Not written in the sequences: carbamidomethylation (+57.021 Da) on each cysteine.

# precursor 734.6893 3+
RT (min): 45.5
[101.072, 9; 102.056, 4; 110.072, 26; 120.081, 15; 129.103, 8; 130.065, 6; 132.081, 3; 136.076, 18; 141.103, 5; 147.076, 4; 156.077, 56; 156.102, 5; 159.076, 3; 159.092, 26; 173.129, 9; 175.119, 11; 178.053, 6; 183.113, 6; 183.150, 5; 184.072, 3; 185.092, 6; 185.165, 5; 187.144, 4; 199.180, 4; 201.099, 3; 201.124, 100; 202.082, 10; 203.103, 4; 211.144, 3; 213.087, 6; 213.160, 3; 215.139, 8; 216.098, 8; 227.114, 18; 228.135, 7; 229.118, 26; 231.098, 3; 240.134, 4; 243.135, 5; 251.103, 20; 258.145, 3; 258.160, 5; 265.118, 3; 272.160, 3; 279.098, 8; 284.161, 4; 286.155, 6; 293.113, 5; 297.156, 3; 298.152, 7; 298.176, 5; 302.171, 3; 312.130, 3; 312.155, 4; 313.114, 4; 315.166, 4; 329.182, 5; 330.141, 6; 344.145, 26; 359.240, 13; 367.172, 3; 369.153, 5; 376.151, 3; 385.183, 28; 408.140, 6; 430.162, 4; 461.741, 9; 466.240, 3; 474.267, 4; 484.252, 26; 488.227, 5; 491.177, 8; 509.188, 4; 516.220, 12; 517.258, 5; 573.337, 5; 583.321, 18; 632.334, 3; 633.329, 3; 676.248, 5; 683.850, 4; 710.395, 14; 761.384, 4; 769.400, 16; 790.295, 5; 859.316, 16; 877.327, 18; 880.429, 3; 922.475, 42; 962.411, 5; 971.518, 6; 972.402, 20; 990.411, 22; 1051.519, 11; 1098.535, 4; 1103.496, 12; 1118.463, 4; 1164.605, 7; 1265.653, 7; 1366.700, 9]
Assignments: 102.056 [imm E]; 110.072 [imm H]; 136.076 [imm Y]; 175.119 [y1]; 201.124 [a2]; 229.118 [b2]; 284.161 [internal TVT-H2O]; 302.171 [internal TVT]; 344.145 [b3]; 359.240 [y3]; 408.140 [internal DYE]; 461.741 [y8++]; 474.267 [y4]; 509.188 [internal DYET]; 517.258 [y9-H2O++]; 573.337 [y5]; 633.329 [y11++]; 683.850 [y12++]; 710.395 [y6]; 922.475 [y8]; 1051.519 [y9]; 1164.605 [y10]; 1265.653 [y11]; 1366.700 [y12]
Sequence: DIDYETVTTLEPDHVDAIR (99%)
Modified residues: none
Molecular formula: C95H148N24O36
Mass error: -1.2 ppm
Backbone bonds with an ion: 12 of 18
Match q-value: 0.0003
Neutral mass: 2201.046 Da

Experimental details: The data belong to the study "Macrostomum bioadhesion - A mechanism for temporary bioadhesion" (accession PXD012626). The sample under study is from Macrostomum lignano. Footprint, tail tissue or PNA pull-down proteins reduced (DTT), alkylated (iodoacetamide), digested with trypsin, chymotrypsin, V8, LysC or LysN, ZipTip C18 cleanup; nano-HPLC C18 column coupled to Q Exactive. Experimental condition: strain: DV1; material: tail tissue; extract: deglycosylated. Proteolytic enzyme: trypsin. Instrument and fragmentation method: Q Exactive, HCD.